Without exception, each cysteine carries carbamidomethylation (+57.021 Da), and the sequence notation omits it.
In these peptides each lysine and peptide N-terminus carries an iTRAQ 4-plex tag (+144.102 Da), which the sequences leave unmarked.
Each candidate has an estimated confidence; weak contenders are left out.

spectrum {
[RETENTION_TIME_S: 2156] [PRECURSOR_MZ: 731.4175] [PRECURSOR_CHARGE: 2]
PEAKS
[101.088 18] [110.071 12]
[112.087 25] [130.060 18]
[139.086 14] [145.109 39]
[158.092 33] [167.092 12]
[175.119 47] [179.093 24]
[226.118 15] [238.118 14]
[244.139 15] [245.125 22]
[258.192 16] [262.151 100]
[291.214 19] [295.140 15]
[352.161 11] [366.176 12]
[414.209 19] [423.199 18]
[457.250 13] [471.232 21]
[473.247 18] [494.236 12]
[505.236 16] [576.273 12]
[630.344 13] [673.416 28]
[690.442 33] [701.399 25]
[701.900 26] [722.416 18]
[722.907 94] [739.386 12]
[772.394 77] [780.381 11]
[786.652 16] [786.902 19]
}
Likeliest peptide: IIYRPVAGGESR
How sure: 99%
Mods: only the fixed ones
Precursor mass error: -1.2 ppm
Protein: Collagen alpha-1(XII) chain (COL12A1, Q99715)
Residues: 755-766
Taxon: Homo sapiens
Fragment ions: y1 at 175.12 | y2 at 262.15 | y5 at 505.24 | y6 at 576.27 | y8 at 772.39 | b1 at 258.19 | b4 at 690.44 | y1-17 at 158.09 | y2-18 at 244.14 | y2-17 at 245.13 | b4-17 at 673.42 | prec-18^2 at 722.42 | prec-17^2 at 722.91 | imm R-17 at 112.09 | cleaved tag at 145.11

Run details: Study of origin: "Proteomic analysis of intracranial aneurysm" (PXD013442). Species: Homo sapiens. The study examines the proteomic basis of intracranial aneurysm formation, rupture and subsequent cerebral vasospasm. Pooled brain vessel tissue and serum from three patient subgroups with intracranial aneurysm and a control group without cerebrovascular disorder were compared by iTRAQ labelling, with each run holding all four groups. Recorded for this sample: material: brain vessel tissue; groups in itraq mix: control and three intracranial aneurysm subgroups (pooled). Proteins were subjected to digestion with trypsin. Instrument: LTQ Orbitrap (fragmentation by HCD).